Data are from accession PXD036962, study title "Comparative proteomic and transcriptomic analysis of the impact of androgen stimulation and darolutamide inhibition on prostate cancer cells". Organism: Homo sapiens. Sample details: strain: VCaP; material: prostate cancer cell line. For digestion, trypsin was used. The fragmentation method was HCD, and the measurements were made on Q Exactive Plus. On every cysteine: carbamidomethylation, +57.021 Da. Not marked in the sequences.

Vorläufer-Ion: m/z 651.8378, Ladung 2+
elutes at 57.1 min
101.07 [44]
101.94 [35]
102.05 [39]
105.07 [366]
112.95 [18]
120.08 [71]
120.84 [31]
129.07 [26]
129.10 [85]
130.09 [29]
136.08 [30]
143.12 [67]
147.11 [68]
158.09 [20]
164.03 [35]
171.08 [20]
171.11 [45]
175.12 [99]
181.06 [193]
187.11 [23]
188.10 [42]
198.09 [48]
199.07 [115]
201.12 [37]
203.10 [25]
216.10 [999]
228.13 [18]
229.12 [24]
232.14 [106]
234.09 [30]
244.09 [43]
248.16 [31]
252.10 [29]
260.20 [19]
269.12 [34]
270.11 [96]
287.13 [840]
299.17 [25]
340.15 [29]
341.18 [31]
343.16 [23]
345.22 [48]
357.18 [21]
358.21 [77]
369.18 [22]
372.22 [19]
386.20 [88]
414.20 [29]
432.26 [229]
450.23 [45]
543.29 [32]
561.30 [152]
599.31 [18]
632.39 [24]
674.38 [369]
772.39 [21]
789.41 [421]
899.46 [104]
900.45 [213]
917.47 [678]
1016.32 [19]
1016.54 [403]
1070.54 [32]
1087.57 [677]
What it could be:
  SQAVQDLESLGR (0.99)
Mods: none | Molecular formula: C53H91N17O21 | Bond coverage: 10 of 11 | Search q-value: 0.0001 | Taxon: Homo sapiens | Observed mass: 1301.661 Da
Marked peaks:
101.07 → Imm-Q
102.05 → Imm-E
143.12 → AV-CO internal
158.09 → y1-NH3
171.11 → AV internal
175.12 → y1
188.10 → a2
198.09 → b2-H2O
199.07 → b2-NH3
201.12 → SL internal
216.10 → b2
228.13 → VQ internal
229.12 → DL internal
232.14 → y2
244.09 → QD internal
269.12 → b3-H2O
270.11 → b3-NH3
287.13 → b3
299.17 → QAV internal
343.16 → VQD internal
345.22 → y3
357.18 → QDL internal
358.21 → a4
369.18 → b4-NH3
386.20 → b4
414.20 → AVQD internal
432.26 → y4
450.23 → y8-H2O++
543.29 → y5-H2O
561.30 → y5
599.31 → y11-H2O++
674.38 → y6
772.39 → y7-NH3
789.41 → y7
899.46 → y8-H2O
900.45 → y8-NH3
917.47 → y8
1016.54 → y9
1070.54 → y10-NH3
1087.57 → y10